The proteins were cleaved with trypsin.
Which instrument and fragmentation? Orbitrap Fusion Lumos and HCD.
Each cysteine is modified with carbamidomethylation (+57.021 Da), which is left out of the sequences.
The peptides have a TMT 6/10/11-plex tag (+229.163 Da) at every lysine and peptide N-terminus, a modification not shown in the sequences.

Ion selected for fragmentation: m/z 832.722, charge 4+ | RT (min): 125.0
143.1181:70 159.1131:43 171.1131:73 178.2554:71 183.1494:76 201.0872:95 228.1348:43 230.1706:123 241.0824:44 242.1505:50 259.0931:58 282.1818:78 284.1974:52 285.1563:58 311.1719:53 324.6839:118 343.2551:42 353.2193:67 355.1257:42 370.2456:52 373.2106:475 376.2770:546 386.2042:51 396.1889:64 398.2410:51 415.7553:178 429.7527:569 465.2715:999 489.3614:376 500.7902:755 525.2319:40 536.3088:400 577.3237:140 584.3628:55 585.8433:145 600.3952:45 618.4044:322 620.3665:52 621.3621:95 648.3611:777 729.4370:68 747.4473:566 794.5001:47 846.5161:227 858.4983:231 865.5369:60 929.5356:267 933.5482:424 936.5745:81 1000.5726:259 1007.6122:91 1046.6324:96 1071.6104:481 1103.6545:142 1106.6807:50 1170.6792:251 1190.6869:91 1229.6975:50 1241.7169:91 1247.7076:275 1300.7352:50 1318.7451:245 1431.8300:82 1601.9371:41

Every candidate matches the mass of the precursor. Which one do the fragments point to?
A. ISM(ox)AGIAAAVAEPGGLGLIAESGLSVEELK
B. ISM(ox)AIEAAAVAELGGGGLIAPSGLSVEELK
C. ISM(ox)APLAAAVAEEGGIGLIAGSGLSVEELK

Final answer: C, ISM(ox)APLAAAVAEEGGIGLIAGSGLSVEELK. How many b and y ions does each candidate match? 12 for A, 12 for B and 22 for C.

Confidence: 99%
Ion assignments:
* 143.1181 = int. AV-CO
* 171.1131 = int. AV
* 201.0872 = int. AE
* 228.1348 = int. GGI
* 230.1706 = whole tag
* 241.0824 = int. EE-H2O
* 242.1505 = int. AAV
* 259.0931 = int. EE
* 282.1818 = int. APL
* 284.1974 = int. IGL
* 285.1563 = int. GGIG
* 343.2551 = b1
* 353.2193 = int. APLA
* 376.2770 = y1
* 489.3614 = y2
* 577.3237 = b3
* 584.3628 = b4-CH4SO
* 600.3952 = y3-H2O
* 618.4044 = y3
* 620.3665 = a4
* 648.3611 = b4
* 729.4370 = y4-H2O
* 747.4473 = y4
* 794.5001 = b6-CH4SO
* 846.5161 = y5
* 858.4983 = b6
* 865.5369 = b7-CH4SO
* 929.5356 = b7
* 933.5482 = y6
* 936.5745 = b8-CH4SO
* 1000.5726 = b8
* 1007.6122 = b9-CH4SO
* 1046.6324 = y7
* 1071.6104 = b9
* 1103.6545 = y8
* 1106.6807 = b10-CH4SO
* 1170.6792 = b10
* 1190.6869 = y9
* 1229.6975 = y10-H2O
* 1241.7169 = b11
* 1247.7076 = y10
* 1300.7352 = y11-H2O
* 1318.7451 = y11
* 1431.8300 = y12
* 1601.9371 = y14